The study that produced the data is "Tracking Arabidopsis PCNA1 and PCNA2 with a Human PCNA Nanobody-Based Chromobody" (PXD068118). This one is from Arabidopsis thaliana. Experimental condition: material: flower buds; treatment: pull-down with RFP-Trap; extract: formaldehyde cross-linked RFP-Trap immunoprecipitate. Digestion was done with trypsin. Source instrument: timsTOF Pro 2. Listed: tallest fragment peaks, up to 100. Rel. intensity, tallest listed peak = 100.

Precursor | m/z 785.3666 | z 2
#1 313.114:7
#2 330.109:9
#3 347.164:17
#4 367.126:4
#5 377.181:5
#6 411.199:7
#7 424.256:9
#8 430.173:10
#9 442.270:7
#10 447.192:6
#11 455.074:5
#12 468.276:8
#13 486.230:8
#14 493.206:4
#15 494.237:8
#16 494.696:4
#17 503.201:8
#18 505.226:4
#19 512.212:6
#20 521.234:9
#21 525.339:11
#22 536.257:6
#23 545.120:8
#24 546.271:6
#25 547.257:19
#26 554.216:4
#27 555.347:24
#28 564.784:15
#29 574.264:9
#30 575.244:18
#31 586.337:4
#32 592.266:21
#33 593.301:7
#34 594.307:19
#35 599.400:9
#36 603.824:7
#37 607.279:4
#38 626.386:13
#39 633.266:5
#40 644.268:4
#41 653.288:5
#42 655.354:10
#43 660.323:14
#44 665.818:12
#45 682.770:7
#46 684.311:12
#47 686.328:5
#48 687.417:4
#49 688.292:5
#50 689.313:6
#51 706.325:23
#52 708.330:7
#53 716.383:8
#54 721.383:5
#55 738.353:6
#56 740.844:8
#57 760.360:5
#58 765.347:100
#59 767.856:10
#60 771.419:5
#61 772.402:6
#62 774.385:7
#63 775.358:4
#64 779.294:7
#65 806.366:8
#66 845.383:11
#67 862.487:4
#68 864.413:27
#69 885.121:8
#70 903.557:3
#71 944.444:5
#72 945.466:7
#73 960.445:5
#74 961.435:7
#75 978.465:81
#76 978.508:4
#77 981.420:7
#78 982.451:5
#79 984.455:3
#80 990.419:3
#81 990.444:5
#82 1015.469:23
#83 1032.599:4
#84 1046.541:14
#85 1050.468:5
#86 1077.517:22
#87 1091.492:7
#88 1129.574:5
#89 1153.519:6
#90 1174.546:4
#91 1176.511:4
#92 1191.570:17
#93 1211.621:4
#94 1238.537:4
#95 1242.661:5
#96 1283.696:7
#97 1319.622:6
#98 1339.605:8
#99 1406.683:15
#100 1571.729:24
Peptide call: YSQNVNVGDVFN(deam)GR (prob. 95%)
Monoisotopic mass: 1568.7219 Da | Precursor error: -2.1 ppm
Assignments:
347.164 y_3
493.206 b_4
494.237 y_4
574.264 b_5-H2O
575.244 b_5-NH3
592.266 b_5
593.301 y_5
660.323 y_12^2
688.292 b_6-H2O
706.325 b_6
708.330 y_6
765.347 y_7
845.383 b_8-NH3
864.413 y_8
960.445 y_9-H2O
961.435 y_9-NH3
978.465 y_9
1077.517 y_10
1174.546 y_11-NH3
1191.570 y_11
1319.622 y_12
1406.683 y_13